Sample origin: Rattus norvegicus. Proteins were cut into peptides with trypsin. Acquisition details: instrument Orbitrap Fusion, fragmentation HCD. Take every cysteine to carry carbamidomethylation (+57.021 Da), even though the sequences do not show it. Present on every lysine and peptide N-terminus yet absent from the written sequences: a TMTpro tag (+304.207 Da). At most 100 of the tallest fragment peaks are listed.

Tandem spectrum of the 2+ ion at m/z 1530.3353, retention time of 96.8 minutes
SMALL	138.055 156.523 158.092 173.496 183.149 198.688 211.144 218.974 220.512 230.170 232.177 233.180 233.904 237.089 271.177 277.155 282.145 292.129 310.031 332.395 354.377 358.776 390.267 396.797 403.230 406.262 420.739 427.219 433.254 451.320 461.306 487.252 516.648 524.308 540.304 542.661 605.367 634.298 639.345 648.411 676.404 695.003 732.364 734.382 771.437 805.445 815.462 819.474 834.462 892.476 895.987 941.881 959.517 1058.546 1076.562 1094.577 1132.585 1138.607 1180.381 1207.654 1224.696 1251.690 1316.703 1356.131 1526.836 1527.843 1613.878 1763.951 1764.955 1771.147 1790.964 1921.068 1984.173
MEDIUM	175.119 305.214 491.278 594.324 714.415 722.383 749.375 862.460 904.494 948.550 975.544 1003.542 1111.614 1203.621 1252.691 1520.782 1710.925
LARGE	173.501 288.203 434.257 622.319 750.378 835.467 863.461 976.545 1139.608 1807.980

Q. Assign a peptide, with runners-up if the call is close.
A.
1. EGMQLIYLPPSPLLAESTTPITDIR [0.99]

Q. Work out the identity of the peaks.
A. 175.119 y1+, 288.203 y2+, 403.230 y3+, 714.415 y6+, 815.462 y7+, 1003.542 y9+, 1132.585 y10+, 1203.621 y11+, 1316.703 y12+, 1526.836 y14+, 1613.878 y15+, 1710.925 y16+, 1807.980 y17+, 904.494 y17++, 1921.068 y18+, 434.257 b1+, 491.278 b2+, 622.319 b3+, 750.378 b4+, 863.461 b5+, 976.545 b6+, 1139.608 b7+, 1252.691 b8+, 158.092 y1-NH3+, 271.177 y2-NH3+, 487.252 y4-NH3+, 1790.964 y17-NH3+, 895.987 y17-NH3++, 732.364 b4-H2O+, 959.517 b6-NH3+, 406.262 a1+, 594.324 a3+, 722.383 a4+, 835.467 a5+, 948.550 a6+, 1111.614 a7+, 1224.696 a8+, 183.149 internal LP-CO, 211.144 internal LP, 277.155 internal IY, 282.145 internal PPS, 427.219 internal PITD, 524.308 internal PLLAE, 540.304 internal PITDI, 605.367 internal PPSPLL, 305.214 intact tag, 1527.843 y14+ isotope

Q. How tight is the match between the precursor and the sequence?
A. Calculation gives m/z 1530.3365, hence an error of -0.8 ppm.

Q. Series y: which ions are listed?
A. y1, y2, y3, y6, y7, y9, y10, y11, y12, y14, y15, y16, y17 and y18.

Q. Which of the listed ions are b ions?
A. b1, b2, b3, b4, b5, b6, b7 and b8.

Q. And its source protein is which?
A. Nardilysin (Nrdc, P47245), residues 1121 to 1145.